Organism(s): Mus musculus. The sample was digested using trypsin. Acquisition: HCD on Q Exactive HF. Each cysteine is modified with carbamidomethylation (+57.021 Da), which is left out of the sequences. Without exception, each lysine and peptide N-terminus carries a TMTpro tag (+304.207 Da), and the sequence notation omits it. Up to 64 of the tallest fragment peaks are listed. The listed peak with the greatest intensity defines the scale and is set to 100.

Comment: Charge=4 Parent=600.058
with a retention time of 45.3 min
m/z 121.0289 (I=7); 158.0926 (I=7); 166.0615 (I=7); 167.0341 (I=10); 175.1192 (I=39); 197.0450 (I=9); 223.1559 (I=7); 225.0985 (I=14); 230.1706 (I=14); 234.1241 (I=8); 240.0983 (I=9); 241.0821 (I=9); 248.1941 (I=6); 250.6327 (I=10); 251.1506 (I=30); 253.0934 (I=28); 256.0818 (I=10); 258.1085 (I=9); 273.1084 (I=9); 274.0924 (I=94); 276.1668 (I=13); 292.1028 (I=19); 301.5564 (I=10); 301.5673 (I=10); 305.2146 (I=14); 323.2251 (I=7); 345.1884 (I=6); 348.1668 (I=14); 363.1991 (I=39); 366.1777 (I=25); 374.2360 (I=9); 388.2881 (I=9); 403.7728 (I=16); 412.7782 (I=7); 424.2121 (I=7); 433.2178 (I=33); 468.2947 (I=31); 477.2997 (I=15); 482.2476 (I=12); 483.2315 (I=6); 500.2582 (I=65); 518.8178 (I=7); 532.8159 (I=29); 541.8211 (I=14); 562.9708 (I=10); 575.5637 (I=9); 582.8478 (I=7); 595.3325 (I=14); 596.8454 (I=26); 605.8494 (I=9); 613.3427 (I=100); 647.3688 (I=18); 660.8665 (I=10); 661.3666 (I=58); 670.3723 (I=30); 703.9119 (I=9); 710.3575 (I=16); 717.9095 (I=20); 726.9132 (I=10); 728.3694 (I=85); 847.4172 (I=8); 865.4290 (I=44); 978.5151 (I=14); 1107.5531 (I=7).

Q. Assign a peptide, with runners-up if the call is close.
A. S(+79.97)KEEQELHDIHSTR
Confidence in the match: firm

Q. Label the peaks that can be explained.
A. 613.3427 y5+, 728.3694 y6+, 500.2582 y4+, 661.3666 b6-H3PO4++, 865.4290 y7+, 175.1192 y1+, 363.1991 y3+, 433.2178 y7++, 468.2947 b3-H3PO4++, 251.1506 int(LH), 532.8159 b4-H3PO4++, 253.0934 int(HD), 596.8454 b5-H3PO4++, 366.1777 int(LHD), 717.9095 b7-H3PO4++, 710.3575 b6++, 403.7728 b2-H3PO4++, 225.0985 int(HS), 978.5151 y8+, 595.3325 y5-H2O+, 305.2146 intact tag, 276.1668 y2+, 482.2476 y4-H2O+, 250.6327 y4++, 258.1085 int(EQ), 575.5637 prec-H3PO4++++, 240.0983 int(EQ-H2O), 847.4172 y7-H2O+, 424.2121 y7-H2O++, 223.1559 int(LH-CO), 158.0926 y1-NH3+, 1107.5531 y9+, 345.1884 y3-H2O+, 483.2315 y4-NH3+

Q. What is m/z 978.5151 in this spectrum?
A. m/z 978.5151 is labelled y8+, which refers to the last 8 residues (LHDIHSTR), charge 1+.

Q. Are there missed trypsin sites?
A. The chain stayed uncut after K2, which makes 1.

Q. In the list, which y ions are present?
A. y1, y2, y3, y4, y5, y6, y7, y8 and y9.